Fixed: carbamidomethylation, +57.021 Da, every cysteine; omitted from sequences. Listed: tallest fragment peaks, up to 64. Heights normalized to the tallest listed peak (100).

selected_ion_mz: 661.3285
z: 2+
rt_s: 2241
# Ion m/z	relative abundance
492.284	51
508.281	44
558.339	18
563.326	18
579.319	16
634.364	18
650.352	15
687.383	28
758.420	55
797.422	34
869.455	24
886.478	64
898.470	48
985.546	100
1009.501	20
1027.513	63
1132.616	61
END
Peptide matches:
  FFETFAAP(ox)FTK (0.70)
  another sequence or form (0.30)
Matched peaks: {"508.281": "y4+", "579.319": "y5+", "650.352": "y6+", "797.422": "y7+", "898.470": "y8+", "1009.501": "y9-H2O+", "1027.513": "y9+"}

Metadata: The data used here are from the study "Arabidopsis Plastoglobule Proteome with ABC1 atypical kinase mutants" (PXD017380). Source organism: Arabidopsis thaliana. Conditions of this sample: strain: Col-0; time: 2.5 weeks growth; medium: soil, 16 hour photoperiod. The protease here was trypsin. The peptides were measured on Q Exactive.